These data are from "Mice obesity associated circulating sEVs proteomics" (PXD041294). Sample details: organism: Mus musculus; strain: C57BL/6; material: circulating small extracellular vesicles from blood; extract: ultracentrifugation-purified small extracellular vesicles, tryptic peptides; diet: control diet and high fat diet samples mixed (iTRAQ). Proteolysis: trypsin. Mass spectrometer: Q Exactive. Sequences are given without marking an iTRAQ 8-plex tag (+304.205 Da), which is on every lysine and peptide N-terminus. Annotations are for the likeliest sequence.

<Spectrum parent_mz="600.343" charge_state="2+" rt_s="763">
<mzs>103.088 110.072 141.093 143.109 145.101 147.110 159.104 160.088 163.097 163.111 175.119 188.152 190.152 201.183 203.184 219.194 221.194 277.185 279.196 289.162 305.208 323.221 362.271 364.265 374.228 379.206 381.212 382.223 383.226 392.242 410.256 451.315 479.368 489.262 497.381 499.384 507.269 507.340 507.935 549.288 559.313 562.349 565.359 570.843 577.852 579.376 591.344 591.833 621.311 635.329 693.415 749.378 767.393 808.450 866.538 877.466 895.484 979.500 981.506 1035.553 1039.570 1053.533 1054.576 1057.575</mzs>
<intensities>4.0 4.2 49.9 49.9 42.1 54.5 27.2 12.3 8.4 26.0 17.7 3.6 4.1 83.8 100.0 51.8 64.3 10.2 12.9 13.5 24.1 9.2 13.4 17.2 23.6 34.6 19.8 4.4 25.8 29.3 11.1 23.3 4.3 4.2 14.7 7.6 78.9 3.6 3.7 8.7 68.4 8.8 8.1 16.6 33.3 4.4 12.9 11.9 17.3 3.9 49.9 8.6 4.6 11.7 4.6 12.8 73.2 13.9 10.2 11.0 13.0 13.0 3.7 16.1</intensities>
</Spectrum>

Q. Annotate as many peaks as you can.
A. 451.315: y(1), 565.359: y(3), 693.415: y(5), 808.450: y(6), 392.242: b(1), 507.269: b(2), 635.329: b(4), 749.378: b(6), 489.262: b(2)-H2O, 591.344: precursor-H2O^2, 591.833: precursor-NH3^2

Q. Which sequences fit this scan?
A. SDAGGGK
Reliability: highly likely, 90%

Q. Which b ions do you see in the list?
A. b1, b2, b4 and b6.

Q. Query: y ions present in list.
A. y1, y3, y5 and y6.